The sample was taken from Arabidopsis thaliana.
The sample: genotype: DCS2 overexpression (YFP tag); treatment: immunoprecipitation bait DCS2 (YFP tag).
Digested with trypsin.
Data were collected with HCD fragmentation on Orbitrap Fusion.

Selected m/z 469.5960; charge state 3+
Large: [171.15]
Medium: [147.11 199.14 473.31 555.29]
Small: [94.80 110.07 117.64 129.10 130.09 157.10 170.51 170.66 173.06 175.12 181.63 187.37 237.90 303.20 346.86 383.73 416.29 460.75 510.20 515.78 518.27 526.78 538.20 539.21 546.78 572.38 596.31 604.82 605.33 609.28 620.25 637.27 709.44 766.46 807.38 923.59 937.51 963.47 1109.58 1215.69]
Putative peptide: VVVGDGNGHVGLGVK
Est. probability: 99%
Mods: none | Error: -1.1 ppm | Explained intensity: 81% | Cleavages seen: 11 of 14 | Neutral mass: 1405.766 Da
Ions assigned: 110.07 (imm(H)) | 129.10 (y1-H2O+) | 130.09 (y1-NH3+) | 147.11 (y1+) | 157.10 (int VG) | 171.15 (a2+) | 173.06 (int GD) | 199.14 (b2+) | 303.20 (y3+) | 383.73 (y8++) | 416.29 (y4+) | 460.75 (y10-NH3++) | 473.31 (y5+) | 518.27 (y11-NH3++) | 526.78 (y11++) | 546.78 (y12-NH3++) | 555.29 (y12++) | 572.38 (y6+) | 596.31 (y13-NH3++) | 604.82 (y13++) | 605.33 (y13++ isotope) | 709.44 (y7+) | 766.46 (y8+) | 937.51 (y10+) | 1109.58 (y12+)